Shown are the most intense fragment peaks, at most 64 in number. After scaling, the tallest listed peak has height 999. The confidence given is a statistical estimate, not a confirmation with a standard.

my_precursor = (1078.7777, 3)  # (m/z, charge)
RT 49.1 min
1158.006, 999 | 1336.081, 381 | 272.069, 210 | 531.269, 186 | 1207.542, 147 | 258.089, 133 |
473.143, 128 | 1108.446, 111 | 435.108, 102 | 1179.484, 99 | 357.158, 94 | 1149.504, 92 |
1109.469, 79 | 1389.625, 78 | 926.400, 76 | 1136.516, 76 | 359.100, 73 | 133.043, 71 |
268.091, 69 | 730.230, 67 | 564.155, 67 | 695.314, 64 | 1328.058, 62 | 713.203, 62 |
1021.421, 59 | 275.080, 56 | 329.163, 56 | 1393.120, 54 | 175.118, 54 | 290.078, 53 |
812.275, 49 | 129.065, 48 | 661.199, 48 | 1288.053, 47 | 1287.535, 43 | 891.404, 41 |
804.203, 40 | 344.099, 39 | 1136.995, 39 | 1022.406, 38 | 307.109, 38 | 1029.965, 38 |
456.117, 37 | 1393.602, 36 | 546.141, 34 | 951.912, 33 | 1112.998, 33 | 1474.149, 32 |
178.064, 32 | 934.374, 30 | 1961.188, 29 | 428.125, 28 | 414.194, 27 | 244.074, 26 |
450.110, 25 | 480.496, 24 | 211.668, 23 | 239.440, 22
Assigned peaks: 133.043 [C(cam) immonium] | 175.118 [y1] | 258.089 [internal PC(cam)] | 272.069 [b2-18] | 275.080 [internal C(cam)N] | 290.078 [b2] | 357.158 [internal PC(cam)V] | 414.194 [internal PC(cam)R] | 435.108 [internal C(cam)C(cam)N] | 450.110 [b3] | 531.269 [y4] | 546.141 [b4-18] | 564.155 [b4] | 661.199 [b5] | 695.314 [y12(2+)] | 804.203 [b6-17] | 1021.421 [y8] | 1108.446 [y9] | 1109.469 [y19(2+)] | 1149.504 [y20-17(2+)] | 1158.006 [y20(2+)] | 1179.484 [y10] | 1207.542 [y21(2+)] | 1336.081 [y23(2+)] | 1389.625 [y12]
Candidate: (ac)-SC(cam)C(cam)NPC(cam)VPC(cam)RPC(cam)GPTPLASSC(cam)NEPC(cam)VR - very high, 99%
Modified residues: acetylation on the N-terminus, carbamidomethylation on C2, carbamidomethylation on C3, carbamidomethylation on C6, carbamidomethylation on C9, carbamidomethylation on C12, carbamidomethylation on C21 and carbamidomethylation on C25 | Error: +1.6 ppm | Cleavages seen: 13 of 26 | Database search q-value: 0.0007 | Neutral mass: 3233.311 Da

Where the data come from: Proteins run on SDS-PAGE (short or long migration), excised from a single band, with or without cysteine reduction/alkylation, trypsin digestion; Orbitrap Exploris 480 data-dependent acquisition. Proteolysis was carried out with trypsin. The instrument was Orbitrap Exploris 480.